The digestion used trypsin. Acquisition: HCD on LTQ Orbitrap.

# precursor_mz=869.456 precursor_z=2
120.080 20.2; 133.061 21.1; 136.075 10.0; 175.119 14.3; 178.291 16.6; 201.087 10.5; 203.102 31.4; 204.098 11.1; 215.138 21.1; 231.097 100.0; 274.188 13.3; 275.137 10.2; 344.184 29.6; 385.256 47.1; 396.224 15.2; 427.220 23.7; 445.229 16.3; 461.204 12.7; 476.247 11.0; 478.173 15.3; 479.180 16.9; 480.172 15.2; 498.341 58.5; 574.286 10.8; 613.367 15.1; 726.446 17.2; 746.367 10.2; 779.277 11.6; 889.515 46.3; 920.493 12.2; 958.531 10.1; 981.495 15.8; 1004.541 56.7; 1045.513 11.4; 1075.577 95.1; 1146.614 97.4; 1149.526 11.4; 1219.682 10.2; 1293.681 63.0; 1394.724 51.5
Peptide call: TEITFAADYLDLPLR
ID confidence: 99%
Also possible: n/a
Elemental formula: C80H124N18O25
Calculated mass: 1736.8985 Da
Backbone bonds with an ion: 12 of 14
Neutral mass: 1736.897 Da
Fragment matches: b2 (231.097), y10 (1146.614), y9 (1075.577), y11 (1293.681), y4 (498.341), y8 (1004.541), y12 (1394.724), y3 (385.256), y7 (889.515), a2 (203.102), b3 (344.184), b4-H2O (427.220), internal-IT (215.138), imm. F (120.080), y6 (726.446), b4 (445.229), y5 (613.367), y1 (175.119), b5-H2O (574.286), imm. Y (136.075)